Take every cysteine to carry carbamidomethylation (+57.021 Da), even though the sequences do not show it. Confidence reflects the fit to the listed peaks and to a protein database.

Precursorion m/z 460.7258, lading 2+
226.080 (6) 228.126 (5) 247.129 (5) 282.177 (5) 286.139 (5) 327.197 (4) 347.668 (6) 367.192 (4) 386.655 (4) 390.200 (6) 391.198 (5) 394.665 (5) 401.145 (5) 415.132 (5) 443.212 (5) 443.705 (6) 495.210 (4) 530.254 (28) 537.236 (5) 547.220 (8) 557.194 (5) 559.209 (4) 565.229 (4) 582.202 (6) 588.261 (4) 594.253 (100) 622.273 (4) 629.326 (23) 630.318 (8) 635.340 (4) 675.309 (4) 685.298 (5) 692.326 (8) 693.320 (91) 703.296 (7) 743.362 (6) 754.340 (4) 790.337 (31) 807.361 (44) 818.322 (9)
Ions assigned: 390.20 -> y(3) +ENK, 537.24 -> y(4) +M[+15.9949], 594.25 -> y(5) +G, 693.32 -> y(6) +V, 807.36 -> y(7) +N, 327.20 -> b(3) +LNV, 530.25 -> y(5)-CH4SO, 629.33 -> y(6)-CH4SO, 675.31 -> y(6)-H2O, 743.36 -> y(7)-CH4SO, 790.34 -> y(7)-NH3, 367.19 -> b(4)-NH3
Candidate: LNVGM[+15.9949]ENK (99%)
Chemical formula: C37H65N11O14S
Monoisotopic mass: 919.4433 Da
Precursor mass error: -6.8 ppm
From protein: Unconventional myosin-Vb (MYO5B, Q9ULV0)
Measured neutral mass: 919.437 Da

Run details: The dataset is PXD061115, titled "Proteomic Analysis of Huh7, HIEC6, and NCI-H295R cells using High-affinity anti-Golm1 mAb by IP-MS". Derived from Homo sapiens. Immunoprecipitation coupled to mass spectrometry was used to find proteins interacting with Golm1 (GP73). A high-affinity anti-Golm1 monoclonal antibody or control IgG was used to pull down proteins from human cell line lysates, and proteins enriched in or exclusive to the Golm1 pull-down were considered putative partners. Experimental condition: strain: NCI-H295R; treatment: control IgG pull-down; extract: immunoprecipitation. The protease here was trypsin. Acquired on Bruker Daltonics timsTOF series.